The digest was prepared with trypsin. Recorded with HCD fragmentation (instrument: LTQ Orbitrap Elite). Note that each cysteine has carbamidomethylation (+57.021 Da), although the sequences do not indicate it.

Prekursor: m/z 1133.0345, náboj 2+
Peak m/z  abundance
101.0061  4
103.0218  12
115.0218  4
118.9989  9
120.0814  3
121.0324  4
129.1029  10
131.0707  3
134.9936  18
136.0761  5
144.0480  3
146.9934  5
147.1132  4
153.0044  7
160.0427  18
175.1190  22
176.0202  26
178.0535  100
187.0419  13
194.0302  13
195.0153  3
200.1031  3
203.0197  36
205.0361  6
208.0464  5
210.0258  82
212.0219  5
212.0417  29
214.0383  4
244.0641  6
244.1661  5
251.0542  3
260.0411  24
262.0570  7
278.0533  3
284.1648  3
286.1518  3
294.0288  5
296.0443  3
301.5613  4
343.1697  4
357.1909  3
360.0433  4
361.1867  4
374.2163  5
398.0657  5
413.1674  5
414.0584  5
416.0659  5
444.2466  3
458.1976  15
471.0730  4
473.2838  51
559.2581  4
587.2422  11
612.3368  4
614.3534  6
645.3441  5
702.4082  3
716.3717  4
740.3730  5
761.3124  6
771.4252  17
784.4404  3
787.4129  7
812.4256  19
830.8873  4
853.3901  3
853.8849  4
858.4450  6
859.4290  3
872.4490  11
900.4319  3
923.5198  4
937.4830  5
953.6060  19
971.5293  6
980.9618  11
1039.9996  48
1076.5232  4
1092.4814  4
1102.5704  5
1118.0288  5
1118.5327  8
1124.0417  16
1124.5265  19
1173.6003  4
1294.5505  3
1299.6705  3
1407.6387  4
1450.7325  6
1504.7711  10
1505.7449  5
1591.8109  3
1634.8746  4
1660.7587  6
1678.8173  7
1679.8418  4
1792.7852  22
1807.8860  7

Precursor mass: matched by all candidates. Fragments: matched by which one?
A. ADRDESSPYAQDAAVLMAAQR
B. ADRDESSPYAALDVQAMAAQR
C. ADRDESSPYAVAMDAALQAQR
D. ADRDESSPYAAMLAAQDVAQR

D. The b and y ion matches total 12 for A, 13 for B, 13 for C and 21 for D.

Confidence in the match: 99%
Labelled peaks: Y immonium at 136.08, y1 at 175.12, y2-NH3 at 286.15, b3 at 343.17, y3-NH3 at 357.19, y3 at 374.22, b4 at 458.20, y4 at 473.28, b5 at 587.24, y6 at 716.37, b7 at 761.31, y7 at 787.41, y8 at 858.45, y9 at 971.53, y19++ at 1040.00, y10 at 1102.57, parent-H2O++ at 1124.04, parent-NH3++ at 1124.53, y11 at 1173.60, b12 at 1294.55, b13 at 1407.64, y14 at 1504.77, y15 at 1591.81, b16-NH3 at 1660.76, y16 at 1678.82, b17 at 1792.79, y17 at 1807.89